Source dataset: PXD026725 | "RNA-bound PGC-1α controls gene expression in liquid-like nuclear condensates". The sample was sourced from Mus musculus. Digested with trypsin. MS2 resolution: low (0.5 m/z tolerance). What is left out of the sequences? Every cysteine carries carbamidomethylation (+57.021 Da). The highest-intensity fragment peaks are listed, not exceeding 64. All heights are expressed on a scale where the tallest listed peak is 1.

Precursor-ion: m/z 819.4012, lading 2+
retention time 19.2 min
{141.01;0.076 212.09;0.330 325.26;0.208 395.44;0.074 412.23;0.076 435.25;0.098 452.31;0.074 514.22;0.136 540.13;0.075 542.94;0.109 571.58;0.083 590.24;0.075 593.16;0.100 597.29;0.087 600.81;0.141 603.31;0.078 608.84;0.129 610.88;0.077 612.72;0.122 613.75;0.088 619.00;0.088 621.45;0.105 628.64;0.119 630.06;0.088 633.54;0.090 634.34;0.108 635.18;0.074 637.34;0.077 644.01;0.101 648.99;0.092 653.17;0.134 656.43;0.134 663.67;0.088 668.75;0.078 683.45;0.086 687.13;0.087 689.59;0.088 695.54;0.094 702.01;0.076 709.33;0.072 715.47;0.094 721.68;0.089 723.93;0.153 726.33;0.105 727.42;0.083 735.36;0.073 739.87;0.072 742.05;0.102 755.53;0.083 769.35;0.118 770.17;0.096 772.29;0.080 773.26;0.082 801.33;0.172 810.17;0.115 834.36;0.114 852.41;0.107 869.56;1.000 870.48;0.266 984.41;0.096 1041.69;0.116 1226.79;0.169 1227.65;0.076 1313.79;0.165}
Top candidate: PNLSGQGDPGSNPNKR
Estimated probability: 0.99
Modifications: none; Elemental formula: C66H108N24O25; Bonds covered: 10 of 15; Source protein: Heterogeneous nuclear ribonucleoprotein L (Hnrnpl, Q8R081); Location: 285-300; Organism: Mus musculus
Annotation:
b(2)	212.09
b(3)	325.26
b(4)-NH3	395.44
b(4)	412.23
y(8)^2	435.25
b(5)-NH3	452.31
y(4)	514.22
b(6)	597.29
y(5)	628.64
b(7)-NH3	637.34
y(6)	715.47
y(7)-NH3	755.53
b(8)	769.35
y(7)	772.29
y(8)	869.56
y(8) 13C	870.48
y(9)	984.41
y(10)	1041.69
y(12)	1226.79
y(12) 13C	1227.65
y(13)	1313.79